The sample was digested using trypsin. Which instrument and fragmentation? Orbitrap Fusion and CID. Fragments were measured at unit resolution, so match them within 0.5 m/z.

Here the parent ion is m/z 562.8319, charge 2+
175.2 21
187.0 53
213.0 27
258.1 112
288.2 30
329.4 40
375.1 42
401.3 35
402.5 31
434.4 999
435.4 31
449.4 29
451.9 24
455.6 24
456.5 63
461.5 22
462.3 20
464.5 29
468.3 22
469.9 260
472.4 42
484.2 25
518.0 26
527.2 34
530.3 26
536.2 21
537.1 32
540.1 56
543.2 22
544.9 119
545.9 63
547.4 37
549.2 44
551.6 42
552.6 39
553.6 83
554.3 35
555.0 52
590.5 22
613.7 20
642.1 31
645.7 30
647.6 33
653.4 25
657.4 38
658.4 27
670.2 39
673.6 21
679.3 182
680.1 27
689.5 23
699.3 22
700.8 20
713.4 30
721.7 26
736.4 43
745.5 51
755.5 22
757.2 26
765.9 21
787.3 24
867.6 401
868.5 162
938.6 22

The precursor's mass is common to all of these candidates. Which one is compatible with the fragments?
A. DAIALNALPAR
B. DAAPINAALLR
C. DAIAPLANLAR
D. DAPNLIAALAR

B (DAAPINAALLR).

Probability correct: 0.99
Ion assignments: 175.2: y1 | 187.0: b2 | 258.1: b3 | 288.2: y2 | 401.3: y3 | 434.4: y8++ | 468.3: b5 | 469.9: y9++ | 472.4: y4 | 553.6: parent-H2O++ | 653.4: b7 | 657.4: y6 | 867.6: y8 | 868.5: y8 M+1 | 938.6: y9